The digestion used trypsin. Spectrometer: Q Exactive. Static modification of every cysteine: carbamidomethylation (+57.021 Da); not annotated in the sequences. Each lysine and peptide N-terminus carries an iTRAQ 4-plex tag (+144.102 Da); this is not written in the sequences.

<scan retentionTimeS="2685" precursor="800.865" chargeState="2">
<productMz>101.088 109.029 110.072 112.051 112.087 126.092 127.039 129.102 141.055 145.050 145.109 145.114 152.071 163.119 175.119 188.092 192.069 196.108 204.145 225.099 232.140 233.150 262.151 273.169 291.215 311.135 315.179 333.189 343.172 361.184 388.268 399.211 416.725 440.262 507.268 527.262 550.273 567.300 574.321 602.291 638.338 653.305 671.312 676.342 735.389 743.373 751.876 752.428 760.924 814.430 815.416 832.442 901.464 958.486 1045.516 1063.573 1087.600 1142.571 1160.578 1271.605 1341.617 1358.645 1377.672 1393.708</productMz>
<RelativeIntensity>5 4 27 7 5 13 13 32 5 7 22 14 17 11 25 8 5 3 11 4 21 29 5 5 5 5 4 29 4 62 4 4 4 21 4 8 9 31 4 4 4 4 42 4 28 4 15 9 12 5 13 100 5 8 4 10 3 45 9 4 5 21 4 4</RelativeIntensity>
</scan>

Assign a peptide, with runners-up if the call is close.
{"SEPSGS[+79.9663]PPAPAHSR": "secure"}

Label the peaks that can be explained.
110.072: imm H, 112.087: imm R-NH3, 145.109: cleaved tag, 175.119: y1, 204.145: a1, 225.099: internal HS, 232.140: b1, 262.151: y2, 333.189: a2, 343.172: b2-H2O, 361.184: b2, 399.211: y3, 416.725: y8 2+, 527.262: b4-H2O, 550.273: y5-NH3, 567.300: y5, 602.291: b5, 638.338: y6, 671.312: b6-H3PO4, 735.389: y7, 751.876: parent-H3PO4 2+, 814.430: y8-H2O, 815.416: y8-NH3, 832.442: y8, 901.464: y9-H3PO4, 958.486: y10-H3PO4, 1045.516: y11-H3PO4, 1142.571: y12-H3PO4, 1271.605: y13-H3PO4

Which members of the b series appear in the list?
b1, b2 and b5.